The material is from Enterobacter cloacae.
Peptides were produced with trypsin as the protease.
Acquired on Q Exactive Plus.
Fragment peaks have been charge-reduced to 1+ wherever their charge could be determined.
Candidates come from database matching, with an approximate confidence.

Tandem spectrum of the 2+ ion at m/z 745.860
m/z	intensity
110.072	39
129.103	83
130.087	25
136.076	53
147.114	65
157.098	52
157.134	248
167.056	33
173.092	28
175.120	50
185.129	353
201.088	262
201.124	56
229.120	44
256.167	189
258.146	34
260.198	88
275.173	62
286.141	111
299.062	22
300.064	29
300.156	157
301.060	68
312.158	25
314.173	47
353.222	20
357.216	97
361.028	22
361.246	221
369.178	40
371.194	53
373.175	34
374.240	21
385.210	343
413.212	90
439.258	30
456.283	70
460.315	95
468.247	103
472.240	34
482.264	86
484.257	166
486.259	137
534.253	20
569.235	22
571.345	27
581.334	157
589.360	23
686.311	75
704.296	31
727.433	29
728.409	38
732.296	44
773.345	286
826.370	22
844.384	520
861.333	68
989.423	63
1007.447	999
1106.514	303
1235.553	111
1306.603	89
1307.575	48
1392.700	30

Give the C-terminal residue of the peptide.
K (lysine).

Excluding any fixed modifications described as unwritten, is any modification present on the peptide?
No, none.

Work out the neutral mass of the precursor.
Computed: 1489.705 Da. Method: (m/z − 1.00728) × 2.

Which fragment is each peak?
110.072 -> H immonium | 129.103 -> y(1)-H2O | 130.087 -> y(1)-NH3 | 136.076 -> Y immonium | 147.114 -> y(1) | 157.134 -> a(2) | 173.092 -> AE-CO internal | 185.129 -> b(2) | 201.088 -> AE internal | 201.124 -> EV-CO internal | 229.120 -> EV internal | 256.167 -> b(3) | 258.146 -> y(2)-H2O | 300.156 -> AEV internal | 314.173 -> LAE internal | 357.216 -> a(4) | 385.210 -> b(4) | 413.212 -> y(3) | 484.257 -> y(4) | 686.311 -> y(6) | 773.345 -> y(7) | 826.370 -> y(8)-H2O | 844.384 -> y(8) | 1007.447 -> y(9) | 1106.514 -> y(10) | 1235.553 -> y(11) | 1306.603 -> y(12)

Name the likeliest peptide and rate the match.
ALAEVYASSDAHEK, confident, 99%

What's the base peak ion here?
m/z 1007.447 corresponds to y(9), i.e. the last 9 residues (YASSDAHEK), charge 1+.